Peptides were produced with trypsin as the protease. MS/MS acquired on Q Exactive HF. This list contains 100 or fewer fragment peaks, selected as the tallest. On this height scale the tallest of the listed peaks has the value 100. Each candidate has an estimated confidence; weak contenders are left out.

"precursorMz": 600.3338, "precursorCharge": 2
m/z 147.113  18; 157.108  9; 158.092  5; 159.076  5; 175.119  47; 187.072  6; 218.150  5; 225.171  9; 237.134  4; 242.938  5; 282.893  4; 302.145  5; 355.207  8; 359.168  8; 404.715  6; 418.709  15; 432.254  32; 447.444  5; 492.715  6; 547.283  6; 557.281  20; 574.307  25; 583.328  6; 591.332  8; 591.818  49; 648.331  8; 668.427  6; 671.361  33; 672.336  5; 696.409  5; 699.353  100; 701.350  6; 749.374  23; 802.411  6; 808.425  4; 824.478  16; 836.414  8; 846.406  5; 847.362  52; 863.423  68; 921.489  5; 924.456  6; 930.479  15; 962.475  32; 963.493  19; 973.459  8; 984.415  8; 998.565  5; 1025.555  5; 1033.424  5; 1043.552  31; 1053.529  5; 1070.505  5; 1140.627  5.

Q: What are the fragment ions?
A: 157.108 (y1-H2O); 158.092 (y1-NH3); 175.119 (y1); 302.145 (y3-NH3); 359.168 (y4-NH3); 432.254 (b8-H2O^2+); 583.328 (b5); 591.332 (precursor-H2O^2+); 591.818 (precursor-NH3^2+); 696.409 (b6); 802.411 (y8); 824.478 (b7); 921.489 (b9-NH3); 930.479 (y9); 1025.555 (b10); 1043.552 (y10)

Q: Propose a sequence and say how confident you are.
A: RLQGQLQGGSR
Reliability: 99%